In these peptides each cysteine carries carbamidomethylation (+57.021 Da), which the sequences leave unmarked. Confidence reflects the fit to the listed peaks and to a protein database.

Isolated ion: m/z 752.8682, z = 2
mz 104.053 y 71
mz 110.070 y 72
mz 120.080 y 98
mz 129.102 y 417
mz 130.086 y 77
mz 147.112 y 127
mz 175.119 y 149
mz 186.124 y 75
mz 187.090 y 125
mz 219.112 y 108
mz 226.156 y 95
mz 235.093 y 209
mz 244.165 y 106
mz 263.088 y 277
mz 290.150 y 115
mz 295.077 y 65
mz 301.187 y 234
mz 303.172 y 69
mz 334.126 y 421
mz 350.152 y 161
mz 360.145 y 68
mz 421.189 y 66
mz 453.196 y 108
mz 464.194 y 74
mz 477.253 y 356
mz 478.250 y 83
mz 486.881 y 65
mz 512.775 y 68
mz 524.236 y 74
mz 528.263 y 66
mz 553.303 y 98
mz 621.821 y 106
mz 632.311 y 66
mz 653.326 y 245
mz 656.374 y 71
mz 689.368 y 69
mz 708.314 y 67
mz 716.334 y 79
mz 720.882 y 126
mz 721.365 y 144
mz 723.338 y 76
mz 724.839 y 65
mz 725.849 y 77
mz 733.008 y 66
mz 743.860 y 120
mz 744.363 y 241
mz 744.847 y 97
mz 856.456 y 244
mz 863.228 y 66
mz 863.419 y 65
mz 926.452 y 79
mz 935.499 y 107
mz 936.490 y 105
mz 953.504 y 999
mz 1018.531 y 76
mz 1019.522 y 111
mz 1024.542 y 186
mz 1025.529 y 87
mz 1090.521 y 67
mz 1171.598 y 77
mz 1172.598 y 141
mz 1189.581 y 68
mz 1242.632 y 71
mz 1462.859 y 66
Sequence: MMAFAPPKNTDGPK, probability 99%
Mods: none
Error: +0.3 ppm
Intensity explained: 63%
Cleavages seen: 8 of 13
Observed mass: 1503.722 Da
Residues the ladder does not order: P7-D11
Annotation:
mz,ion
104.05,Imm-M
120.08,Imm-F
129.10,y1-18
130.09,y1-17
147.11,y1
219.11,int(AF)
226.16,y2-18
235.09,a2
244.17,y2
263.09,b2
290.15,int(AFA)
301.19,y3
334.13,b3
350.15,int(MAF)
421.19,int(MAFA)
477.25,y9^2+
512.78,y10^2+
621.82,y12^2+
653.33,int(PPKNTD)
743.86,precursor-18^2+
744.36,precursor-17^2+
856.46,y8
935.50,y9-18
953.50,y9
1024.54,y10
1171.60,y11

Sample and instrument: Conditions of this sample: run type: standard. Spectra were acquired by HCD fragmentation. No biological sample was used; the peptides were synthesised.